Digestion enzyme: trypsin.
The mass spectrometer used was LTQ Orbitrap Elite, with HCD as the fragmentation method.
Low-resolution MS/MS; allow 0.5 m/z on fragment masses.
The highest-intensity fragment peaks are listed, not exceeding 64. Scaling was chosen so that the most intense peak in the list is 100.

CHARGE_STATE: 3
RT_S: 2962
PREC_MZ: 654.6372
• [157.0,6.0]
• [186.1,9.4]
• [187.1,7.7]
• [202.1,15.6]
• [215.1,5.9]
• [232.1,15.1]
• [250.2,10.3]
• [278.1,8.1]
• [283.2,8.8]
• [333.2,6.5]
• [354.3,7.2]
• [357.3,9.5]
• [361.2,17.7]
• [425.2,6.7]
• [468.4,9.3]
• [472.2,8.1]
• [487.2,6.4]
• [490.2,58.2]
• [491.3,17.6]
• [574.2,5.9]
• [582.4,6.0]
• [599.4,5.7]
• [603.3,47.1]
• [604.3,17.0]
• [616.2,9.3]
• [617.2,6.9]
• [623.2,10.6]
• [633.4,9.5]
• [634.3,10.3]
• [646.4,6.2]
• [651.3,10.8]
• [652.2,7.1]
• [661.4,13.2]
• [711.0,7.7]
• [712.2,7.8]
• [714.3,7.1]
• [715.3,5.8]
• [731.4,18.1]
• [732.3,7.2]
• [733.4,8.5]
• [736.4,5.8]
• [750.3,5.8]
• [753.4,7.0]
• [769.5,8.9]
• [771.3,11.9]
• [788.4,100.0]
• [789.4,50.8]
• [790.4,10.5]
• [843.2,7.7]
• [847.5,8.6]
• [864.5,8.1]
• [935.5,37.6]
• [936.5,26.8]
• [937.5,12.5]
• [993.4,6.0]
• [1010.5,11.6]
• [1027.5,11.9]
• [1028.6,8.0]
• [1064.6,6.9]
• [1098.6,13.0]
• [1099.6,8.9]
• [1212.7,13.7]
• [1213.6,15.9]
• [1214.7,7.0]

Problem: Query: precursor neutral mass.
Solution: It is 1960.890 Da, since (m/z − 1.00728) × 3 gives that value.

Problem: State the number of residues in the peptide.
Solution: The peptide has 17 residues.

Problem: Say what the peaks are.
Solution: 202.1 [b2], 215.1 [y2-NH3], 232.1 [y2], 361.2 [y3], 468.4 [y8(2+)], 472.2 [y4-H2O], 487.2 [b5-NH3], 490.2 [y4], 491.3 [y4 iso1], 603.3 [y5], 604.3 [y5 iso1], 616.2 [b11(2+)], 634.3 [b6-NH3], 651.3 [b6], 714.3 [y6-NH3], 731.4 [y6], 733.4 [b7-NH3], 750.3 [b7], 771.3 [y7-NH3], 788.4 [y7], 789.4 [y7 iso1], 864.5 [b8], 935.5 [y8], 936.5 [y8 iso1], 1027.5 [b9], 1028.6 [b9 iso1], 1098.6 [y9], 1099.6 [y9 iso1], 1212.7 [y10]

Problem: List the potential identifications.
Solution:
1) SNSTNFVNYFGQIEEGR	confident, 99%

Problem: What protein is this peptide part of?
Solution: Basic membrane lipoprotein (Ccel_1406, B8I1G2, Ruminiclostridium cellulolyticum), residues 149 to 165.

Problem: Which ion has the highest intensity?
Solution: m/z 788.4 is due to y7, that is, the last 7 residues (GQIEEGR), charge 1+.

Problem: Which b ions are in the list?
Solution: b2, b6, b7, b8, b9 and b11.